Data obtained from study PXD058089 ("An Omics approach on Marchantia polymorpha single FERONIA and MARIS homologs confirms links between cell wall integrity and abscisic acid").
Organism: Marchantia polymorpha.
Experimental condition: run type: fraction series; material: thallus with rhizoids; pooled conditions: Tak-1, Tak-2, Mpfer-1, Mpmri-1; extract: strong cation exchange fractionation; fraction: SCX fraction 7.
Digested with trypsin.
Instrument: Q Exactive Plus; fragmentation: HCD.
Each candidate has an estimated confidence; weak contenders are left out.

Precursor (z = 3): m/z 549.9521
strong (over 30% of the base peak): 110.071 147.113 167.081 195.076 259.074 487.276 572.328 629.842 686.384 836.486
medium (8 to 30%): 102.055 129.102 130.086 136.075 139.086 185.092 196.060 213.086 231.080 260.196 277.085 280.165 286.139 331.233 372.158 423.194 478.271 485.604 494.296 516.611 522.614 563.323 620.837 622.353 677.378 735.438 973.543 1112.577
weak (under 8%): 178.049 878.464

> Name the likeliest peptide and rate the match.
EM[Oxidation]LDGLHTLQYAIK 99%

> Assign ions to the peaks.
259.074: b2-H2O; 686.384: y12^2; 629.842: y11^2; 147.113: y1; 572.328: y10^2; 836.486: y7; 487.276: y8^2; 110.071: imm. H; 677.378: y12-H2O^2; 136.075: imm. Y; 129.102: y1-H2O; 130.086: y1-NH3; 620.837: y11-H2O^2; 478.271: y8-H2O^2; 260.196: y2; 735.438: y6; 563.323: y10-H2O^2; 973.543: y8; 286.139: internal-LDG; 622.353: y5; 213.086: b2-CH4SO; 494.296: y4; 102.055: a1; 277.085: b2; 331.233: y3; 372.158: b3-H2O; 423.194: internal-DGLH

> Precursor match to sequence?
Theoretical m/z = 549.9519, thus error = +0.4 ppm.